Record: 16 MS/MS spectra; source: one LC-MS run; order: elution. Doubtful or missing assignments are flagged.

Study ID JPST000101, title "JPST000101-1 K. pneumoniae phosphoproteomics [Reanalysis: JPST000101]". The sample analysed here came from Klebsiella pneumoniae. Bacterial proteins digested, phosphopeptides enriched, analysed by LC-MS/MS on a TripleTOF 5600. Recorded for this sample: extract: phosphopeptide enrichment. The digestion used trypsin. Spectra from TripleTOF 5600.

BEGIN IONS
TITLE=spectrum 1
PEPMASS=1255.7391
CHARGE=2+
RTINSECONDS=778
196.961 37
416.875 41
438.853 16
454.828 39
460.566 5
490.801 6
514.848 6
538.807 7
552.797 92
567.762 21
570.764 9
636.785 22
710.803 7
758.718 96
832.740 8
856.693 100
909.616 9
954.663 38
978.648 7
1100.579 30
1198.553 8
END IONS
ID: not identified

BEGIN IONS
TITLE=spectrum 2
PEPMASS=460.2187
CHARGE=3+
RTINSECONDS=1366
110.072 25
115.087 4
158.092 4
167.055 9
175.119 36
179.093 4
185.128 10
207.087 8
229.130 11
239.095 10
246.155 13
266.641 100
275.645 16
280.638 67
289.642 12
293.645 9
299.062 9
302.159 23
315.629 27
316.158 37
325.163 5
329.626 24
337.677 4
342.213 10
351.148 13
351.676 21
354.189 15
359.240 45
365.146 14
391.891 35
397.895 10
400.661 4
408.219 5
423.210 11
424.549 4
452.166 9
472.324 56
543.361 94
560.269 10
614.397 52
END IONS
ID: YFDS[Phospho]EGKLLAR
Assignment confidence: fair
Close rivals: Y[Phospho]FDSEGKLLAR (speculative)
Localization is not certain.
Annotation, assuming the first: {"158.092": "y1-NH3", "175.119": "y1", "229.130": "y2-NH3", "246.155": "y2", "342.213": "y3-NH3", "359.240": "y3", "472.324": "y4"}

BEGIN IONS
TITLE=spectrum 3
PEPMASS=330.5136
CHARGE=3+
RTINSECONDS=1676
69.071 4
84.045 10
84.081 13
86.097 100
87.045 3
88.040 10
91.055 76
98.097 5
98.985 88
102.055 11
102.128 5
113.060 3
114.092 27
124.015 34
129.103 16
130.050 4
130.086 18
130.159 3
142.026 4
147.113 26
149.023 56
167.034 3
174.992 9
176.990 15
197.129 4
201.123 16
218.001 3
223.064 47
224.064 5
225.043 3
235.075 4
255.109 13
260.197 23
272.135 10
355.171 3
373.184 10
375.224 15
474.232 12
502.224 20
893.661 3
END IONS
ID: DRTEIDLK
Assignment confidence: firm
Taxon: Klebsiella pneumoniae | Stretches of unproven order: D1-R2
Annotation: {"84.045": "immonium E-H2O", "84.081": "immonium K-NH3", "86.097": "immonium L/I", "88.040": "a1", "102.055": "immonium E", "129.103": "y1-H2O", "130.086": "y1-NH3", "147.113": "y1", "255.109": "b2-NH3", "260.197": "y2", "272.135": "b2", "355.171": "b3-H2O", "373.184": "b3", "375.224": "y3", "474.232": "a4", "502.224": "b4"}

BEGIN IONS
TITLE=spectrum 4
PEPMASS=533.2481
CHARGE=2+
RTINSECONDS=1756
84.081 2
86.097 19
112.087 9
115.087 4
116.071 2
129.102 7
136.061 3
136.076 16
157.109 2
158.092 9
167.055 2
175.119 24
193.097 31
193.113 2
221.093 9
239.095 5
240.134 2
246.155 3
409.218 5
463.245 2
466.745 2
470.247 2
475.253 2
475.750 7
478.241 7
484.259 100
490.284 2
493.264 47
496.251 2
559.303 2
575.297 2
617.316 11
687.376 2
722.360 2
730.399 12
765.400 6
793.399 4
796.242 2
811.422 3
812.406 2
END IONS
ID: GYIRS[Phospho]YAR
Assignment confidence: good
Taxon: Klebsiella pneumoniae | Stretches of unproven order: G1-Y2, I3-R4
Annotation: {"86.097": "immonium L/I", "112.087": "immonium R-NH3", "136.076": "immonium Y", "157.109": "y1-H2O", "158.092": "y1-NH3", "175.119": "y1", "193.097": "a2", "221.093": "b2", "246.155": "y2", "409.218": "y3", "478.241": "y4-H3PO4", "484.259": "prec-H3PO4 2+", "490.284": "b4", "559.303": "b5-H3PO4", "722.360": "b6-H3PO4", "793.399": "b7-H3PO4"}

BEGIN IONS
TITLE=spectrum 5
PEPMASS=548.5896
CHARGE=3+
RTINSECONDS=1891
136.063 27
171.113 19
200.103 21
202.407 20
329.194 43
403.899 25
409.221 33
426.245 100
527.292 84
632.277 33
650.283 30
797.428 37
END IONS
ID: S[Phospho]HNDTIVAQATPPGR
Assignment confidence: fair
Close rivals: SHNDT[Phospho]IVAQATPPGR (speculative)
Localization is not certain.
Taxon: Klebsiella pneumoniae
Annotation, assuming the first: {"171.113": "VA internal", "200.103": "AQ internal", "329.194": "y3", "409.221": "y4-NH3", "426.245": "y4", "527.292": "y5", "650.283": "b6-H3PO4", "797.428": "y8"}

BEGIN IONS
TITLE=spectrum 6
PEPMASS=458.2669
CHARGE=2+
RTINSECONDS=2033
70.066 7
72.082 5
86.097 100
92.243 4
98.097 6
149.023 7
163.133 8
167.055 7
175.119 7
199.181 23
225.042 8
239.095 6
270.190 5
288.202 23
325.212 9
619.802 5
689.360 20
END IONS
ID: LITANDIR
Assignment confidence: fair
Annotation: {"86.097": "immonium L/I", "175.119": "y1", "199.181": "a2", "288.202": "y2", "689.360": "y6"}

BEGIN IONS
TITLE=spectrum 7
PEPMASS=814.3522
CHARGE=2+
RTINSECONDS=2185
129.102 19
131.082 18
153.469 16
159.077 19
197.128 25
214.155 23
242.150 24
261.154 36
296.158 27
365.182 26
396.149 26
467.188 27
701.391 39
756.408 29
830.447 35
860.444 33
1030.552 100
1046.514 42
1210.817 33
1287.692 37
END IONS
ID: SAAS[Phospho]NAGEAVDNSINK
Assignment confidence: good
Stretches of unproven order: S1-A2, A3-A6, G7-E8, A9-I14, N15-K16
Annotation: {"129.102": "y1-H2O", "131.082": "a2", "159.077": "b2", "261.154": "y2", "860.444": "y8", "1046.514": "y10"}

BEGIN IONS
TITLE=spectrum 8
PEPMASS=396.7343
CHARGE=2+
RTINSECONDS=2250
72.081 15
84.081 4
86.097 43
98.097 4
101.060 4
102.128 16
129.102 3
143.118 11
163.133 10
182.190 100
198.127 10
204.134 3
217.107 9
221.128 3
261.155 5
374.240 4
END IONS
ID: AVTFLGGK
Assignment confidence: fair
Annotation: {"72.081": "immonium V", "84.081": "immonium K-NH3", "86.097": "immonium L/I", "129.102": "y1-H2O", "143.118": "a2", "204.134": "y2", "261.155": "y3", "374.240": "y4"}

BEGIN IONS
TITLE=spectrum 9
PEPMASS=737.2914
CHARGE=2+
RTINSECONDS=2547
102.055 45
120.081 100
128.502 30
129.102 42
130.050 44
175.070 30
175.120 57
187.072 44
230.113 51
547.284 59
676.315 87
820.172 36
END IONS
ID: DASES[Phospho]DIEGSLDR
Assignment confidence: fair
Close rivals: DAS[Phospho]ESDIEGSLDR (speculative)
Localization is not certain.
Annotation, assuming the first: {"102.055": "immonium E", "175.120": "y1", "187.072": "b2", "547.284": "y5", "676.315": "y6"}

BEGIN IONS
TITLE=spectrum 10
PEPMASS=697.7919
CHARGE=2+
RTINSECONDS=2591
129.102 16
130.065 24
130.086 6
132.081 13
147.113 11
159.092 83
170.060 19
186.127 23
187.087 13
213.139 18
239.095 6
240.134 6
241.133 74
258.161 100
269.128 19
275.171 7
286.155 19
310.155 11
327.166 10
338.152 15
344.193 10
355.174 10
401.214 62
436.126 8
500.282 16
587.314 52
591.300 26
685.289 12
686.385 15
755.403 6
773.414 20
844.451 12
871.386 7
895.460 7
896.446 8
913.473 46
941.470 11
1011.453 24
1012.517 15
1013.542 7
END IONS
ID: WVS[Phospho]ASVSVGS[Phospho]QK
Assignment confidence: firm
Stretches of unproven order: W1-V2, S3-A4, S5-V6, S7-S10
Annotation: {"129.102": "y1-H2O", "130.086": "y1-NH3", "147.113": "y1", "159.092": "immonium W", "258.161": "a2", "275.171": "y2", "286.155": "b2", "344.193": "y3-H3PO4", "355.174": "b3-H3PO4", "401.214": "y4-H3PO4", "500.282": "y5-H3PO4", "587.314": "y6-H3PO4", "685.289": "y6", "686.385": "y7-H3PO4", "773.414": "y8-H3PO4", "844.451": "y9-H3PO4", "871.386": "y8", "1011.453": "y10-H3PO4"}

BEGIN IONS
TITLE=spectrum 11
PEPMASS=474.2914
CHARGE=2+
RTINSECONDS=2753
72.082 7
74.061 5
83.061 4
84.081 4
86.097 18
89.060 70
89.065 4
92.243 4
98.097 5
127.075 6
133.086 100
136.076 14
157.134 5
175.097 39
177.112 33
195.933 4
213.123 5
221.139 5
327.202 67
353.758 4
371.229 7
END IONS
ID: no confident match

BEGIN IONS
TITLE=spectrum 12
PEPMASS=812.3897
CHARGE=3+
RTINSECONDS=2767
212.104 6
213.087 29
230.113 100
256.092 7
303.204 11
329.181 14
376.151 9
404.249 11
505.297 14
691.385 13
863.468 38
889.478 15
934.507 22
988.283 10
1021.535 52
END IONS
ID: KTGKPDYVTDS[Phospho]AASATAWTTGVK
Assignment confidence: tentative
Close rivals: KTGKPDYVT[Phospho]DSAASATAWTTGVK (speculative)
Localization is not certain.
Annotation, assuming the first: {"212.104": "AAS-H2O internal", "213.087": "PD internal", "230.113": "AAS internal", "303.204": "y3", "376.151": "PDY internal", "404.249": "y4", "505.297": "y5", "691.385": "y6", "863.468": "y8", "889.478": "b8", "934.507": "y9", "1021.535": "y10"}

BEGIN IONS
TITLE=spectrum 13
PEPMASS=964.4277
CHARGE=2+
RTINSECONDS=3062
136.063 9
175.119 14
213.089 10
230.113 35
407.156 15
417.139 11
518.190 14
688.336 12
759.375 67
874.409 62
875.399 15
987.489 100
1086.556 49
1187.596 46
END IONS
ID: LPDGY[Phospho]VSEDLAWTPER
Assignment confidence: fair
Close rivals: LPDGYVS[Phospho]EDLAWTPER (speculative)
Localization is not certain.
Annotation, assuming the first: {"175.119": "y1", "213.089": "PD internal", "688.336": "y5", "759.375": "y6", "987.489": "y8"}

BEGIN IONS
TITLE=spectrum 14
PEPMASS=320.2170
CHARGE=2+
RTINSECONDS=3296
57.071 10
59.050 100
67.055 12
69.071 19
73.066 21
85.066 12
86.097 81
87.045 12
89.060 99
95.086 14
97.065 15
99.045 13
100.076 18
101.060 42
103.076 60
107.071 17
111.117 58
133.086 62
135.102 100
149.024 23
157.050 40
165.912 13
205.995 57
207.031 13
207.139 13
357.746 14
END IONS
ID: not identified

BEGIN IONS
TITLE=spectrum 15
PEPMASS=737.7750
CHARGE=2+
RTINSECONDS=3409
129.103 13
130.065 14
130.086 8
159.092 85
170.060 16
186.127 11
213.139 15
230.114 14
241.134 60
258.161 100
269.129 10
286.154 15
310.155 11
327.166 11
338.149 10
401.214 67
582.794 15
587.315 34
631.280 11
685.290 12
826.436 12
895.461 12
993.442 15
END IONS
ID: no confident match

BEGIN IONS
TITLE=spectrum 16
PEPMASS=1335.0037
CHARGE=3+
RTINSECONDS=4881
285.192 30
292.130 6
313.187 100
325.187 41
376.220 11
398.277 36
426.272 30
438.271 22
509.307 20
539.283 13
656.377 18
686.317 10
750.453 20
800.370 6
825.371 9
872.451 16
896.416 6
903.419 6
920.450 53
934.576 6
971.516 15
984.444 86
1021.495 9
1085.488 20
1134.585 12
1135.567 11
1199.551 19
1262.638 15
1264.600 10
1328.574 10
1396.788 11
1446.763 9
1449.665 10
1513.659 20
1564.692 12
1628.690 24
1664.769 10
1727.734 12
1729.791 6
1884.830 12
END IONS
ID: none found